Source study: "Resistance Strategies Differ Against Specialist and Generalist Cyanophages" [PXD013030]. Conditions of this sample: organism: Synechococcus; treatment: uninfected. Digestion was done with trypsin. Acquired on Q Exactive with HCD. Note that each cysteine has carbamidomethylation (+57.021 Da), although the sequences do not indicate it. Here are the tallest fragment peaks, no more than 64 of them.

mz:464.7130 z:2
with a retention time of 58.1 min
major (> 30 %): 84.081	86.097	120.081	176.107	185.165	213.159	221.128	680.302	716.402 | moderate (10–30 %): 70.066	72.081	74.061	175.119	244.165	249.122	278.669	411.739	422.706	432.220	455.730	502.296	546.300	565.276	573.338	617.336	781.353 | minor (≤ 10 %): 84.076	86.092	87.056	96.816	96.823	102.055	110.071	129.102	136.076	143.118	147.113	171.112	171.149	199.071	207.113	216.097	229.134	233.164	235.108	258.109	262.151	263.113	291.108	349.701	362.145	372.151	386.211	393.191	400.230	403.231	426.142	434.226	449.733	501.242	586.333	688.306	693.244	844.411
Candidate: FTDTAMSR [very strong, 99%]
PTMs: none; Error: -0.6 ppm; Backbone bonds with an ion: 6 of 7; Observed mass: 927.411 Da
Assignments:
m/z 74.061: immonium T
m/z 120.081: immonium F
m/z 175.119: y_1
m/z 221.128: a_2
m/z 249.122: b_2
m/z 262.151: y_2
m/z 393.191: y_3
m/z 565.276: y_5
m/z 680.302: y_6
m/z 781.353: y_7